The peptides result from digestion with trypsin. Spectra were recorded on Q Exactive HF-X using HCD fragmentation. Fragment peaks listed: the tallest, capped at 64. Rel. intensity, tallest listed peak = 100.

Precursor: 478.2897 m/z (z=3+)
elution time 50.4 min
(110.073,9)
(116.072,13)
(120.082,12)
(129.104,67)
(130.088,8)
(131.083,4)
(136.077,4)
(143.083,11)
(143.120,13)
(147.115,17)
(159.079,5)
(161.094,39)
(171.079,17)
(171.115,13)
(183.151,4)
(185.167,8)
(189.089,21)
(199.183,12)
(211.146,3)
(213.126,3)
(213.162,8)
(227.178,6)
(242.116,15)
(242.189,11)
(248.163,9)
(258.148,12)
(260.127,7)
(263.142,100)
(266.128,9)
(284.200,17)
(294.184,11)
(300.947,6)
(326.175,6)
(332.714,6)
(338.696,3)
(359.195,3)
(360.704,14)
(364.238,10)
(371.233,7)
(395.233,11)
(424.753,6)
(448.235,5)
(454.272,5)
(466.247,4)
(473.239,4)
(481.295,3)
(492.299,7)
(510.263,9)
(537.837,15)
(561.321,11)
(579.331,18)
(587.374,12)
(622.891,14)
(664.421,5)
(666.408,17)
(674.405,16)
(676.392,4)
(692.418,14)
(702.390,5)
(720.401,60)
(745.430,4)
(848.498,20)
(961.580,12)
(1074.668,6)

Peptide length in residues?
13 residues in total.

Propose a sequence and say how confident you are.
* TSAVLLKPIDFTK 99%

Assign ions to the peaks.
* 129.104 = y1-H2O
* 720.401 = y6
* 161.094 = a2
* 189.089 = b2
* 848.498 = y7
* 666.408 = y12^2
* 171.079 = b2-H2O
* 147.115 = y1
* 284.200 = internal-AVL
* 537.837 = y9^2
* 242.116 = b3-H2O
* 360.704 = y6^2
* 622.891 = y11^2
* 143.120 = internal-AV-CO
* 116.072 = y2-NH3^2
* 171.115 = internal-AV
* 258.148 = internal-SAV
* 120.082 = immonium F
* 961.580 = y8
* 199.183 = internal-LL-CO
* 587.374 = y10^2
* 395.233 = y3
* 242.189 = internal-LK
* 510.263 = y4
* 248.163 = y2
* 213.162 = internal-VL
* 130.088 = y1-NH3
* 185.167 = internal-VL-CO
* 371.233 = internal-SAVL
* 260.127 = b3
* 424.753 = y7^2
* 1074.668 = y9
* 227.178 = internal-LL
* 326.175 = internal-PID
* 159.079 = internal-SA
* 702.390 = y6-H2O
* 454.272 = b5-H2O
* 131.083 = internal-SA-CO
* 183.151 = internal-PI-CO
* 359.195 = b4
* 211.146 = internal-PI
* 481.295 = y8^2

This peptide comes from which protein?
Rhodanese-like domain-containing protein (KII88_07230, A0AB35G067, Leuconostoc gelidum), residues 31 to 43.